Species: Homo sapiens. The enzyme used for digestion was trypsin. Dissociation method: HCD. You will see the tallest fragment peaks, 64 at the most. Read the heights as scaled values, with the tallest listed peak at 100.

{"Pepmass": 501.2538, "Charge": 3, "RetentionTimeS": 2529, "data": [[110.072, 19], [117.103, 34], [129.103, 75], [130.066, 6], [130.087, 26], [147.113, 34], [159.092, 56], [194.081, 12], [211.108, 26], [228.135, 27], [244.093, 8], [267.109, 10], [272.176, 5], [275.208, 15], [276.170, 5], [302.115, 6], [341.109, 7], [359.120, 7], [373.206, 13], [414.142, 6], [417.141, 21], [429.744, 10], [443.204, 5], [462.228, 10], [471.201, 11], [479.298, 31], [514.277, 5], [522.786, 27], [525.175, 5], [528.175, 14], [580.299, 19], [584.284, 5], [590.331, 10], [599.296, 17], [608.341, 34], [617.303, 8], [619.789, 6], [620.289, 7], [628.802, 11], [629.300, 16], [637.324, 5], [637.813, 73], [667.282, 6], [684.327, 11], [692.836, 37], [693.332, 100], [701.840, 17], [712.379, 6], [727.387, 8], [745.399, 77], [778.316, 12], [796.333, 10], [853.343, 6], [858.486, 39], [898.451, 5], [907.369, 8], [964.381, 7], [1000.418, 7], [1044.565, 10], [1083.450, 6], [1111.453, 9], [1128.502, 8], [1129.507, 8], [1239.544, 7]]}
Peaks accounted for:
ion	m/z
y(1) +K	147.113
y(2) +K	275.208
y(4) +GF	479.298
y(5) +E	608.341
y(6) +H	745.399
y(6) 2+	373.206
y(7) +L	858.486
y(7) 2+	429.744
y(8) +W	1044.565
y(8) 2+	522.786
y(9) 2+ +D	580.299
y(10) 2+ +N(deam)	637.813
y(11) 2+ +Q	701.840
b(2) +VQ	228.135
y(1)-H2O	129.103
y(1)-NH3	130.087
y(5)-H2O	590.331
y(6)-H2O	727.387
y(8)-NH3 2+	514.277
y(10)-H2O 2+	628.802
y(10)-NH3 2+	629.300
y(11)-H2O 2+	692.836
y(11)-NH3 2+	693.332
b(2)-NH3	211.108
int. QN(deam)	244.093
int. HE	267.109
int. FK	276.170
int. DW	302.115
int. QN(deam)D	359.120
int. N(deam)DW	417.141
int. HEGF	471.201
immonium H	110.072
immonium W	159.092
Match: VQN(deam)DWLHEGFKK, 99%
Chemical formula: C69H100N18O20
Calculated monoisotopic mass: 1500.7361 Da
Precursor error: +2.3 ppm
Neutral mass: 1500.740 Da
Order not fixed by the main ion series: G9-F10